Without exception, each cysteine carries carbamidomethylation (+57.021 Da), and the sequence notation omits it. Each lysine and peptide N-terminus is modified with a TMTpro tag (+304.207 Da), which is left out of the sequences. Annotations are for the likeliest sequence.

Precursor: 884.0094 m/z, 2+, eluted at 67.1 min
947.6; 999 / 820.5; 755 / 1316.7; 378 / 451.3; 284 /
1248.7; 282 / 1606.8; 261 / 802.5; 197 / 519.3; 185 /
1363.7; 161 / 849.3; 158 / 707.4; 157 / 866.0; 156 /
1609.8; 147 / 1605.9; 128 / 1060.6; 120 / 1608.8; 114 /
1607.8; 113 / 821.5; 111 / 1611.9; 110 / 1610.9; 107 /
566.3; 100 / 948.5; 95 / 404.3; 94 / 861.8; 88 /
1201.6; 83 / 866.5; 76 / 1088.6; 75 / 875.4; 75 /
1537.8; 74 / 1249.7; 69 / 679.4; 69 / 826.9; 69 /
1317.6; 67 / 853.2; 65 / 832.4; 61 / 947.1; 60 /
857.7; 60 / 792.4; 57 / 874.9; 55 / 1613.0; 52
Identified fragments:
404.3 → b1
451.3 → y1
519.3 → b2
566.3 → y2
707.4 → b4
792.4 → a5
802.5 → b5-H2O
820.5 → b5
821.5 → b5 M+1
832.4 → y5-H2O
874.9 → p-H2O^2+
947.6 → y6
948.5 → y6 M+1
1060.6 → y7
1088.6 → b8
1201.6 → b9
1248.7 → y9
1249.7 → y9 M+1
1316.7 → b10
1317.6 → b10 M+1
1363.7 → y10
Best hit: VDSTLPGNLDK, 0.99
Modifications: only the fixed ones
Share of listed intensity explained: 69%
Bonds covered: 7 of 10
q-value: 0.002
Protein's organism: Streptomyces formicae
Precursor neutral mass: 1766.004 Da
Cleavage: one end was not made by the enzyme

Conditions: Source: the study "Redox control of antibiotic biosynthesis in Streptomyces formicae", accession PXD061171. The sample originates from Streptomyces formicae. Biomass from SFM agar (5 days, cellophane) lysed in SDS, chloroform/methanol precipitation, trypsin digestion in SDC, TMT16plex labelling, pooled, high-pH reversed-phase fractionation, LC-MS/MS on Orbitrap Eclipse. Experimental condition: material: whole-cell biomass; medium: SFM agar; time: 5 days growth. The proteins were cleaved with trypsin. Fragmentation was carried out by CID, with Orbitrap Eclipse as the instrument. Fragment masses are of low resolution, good to about 0.5 m/z.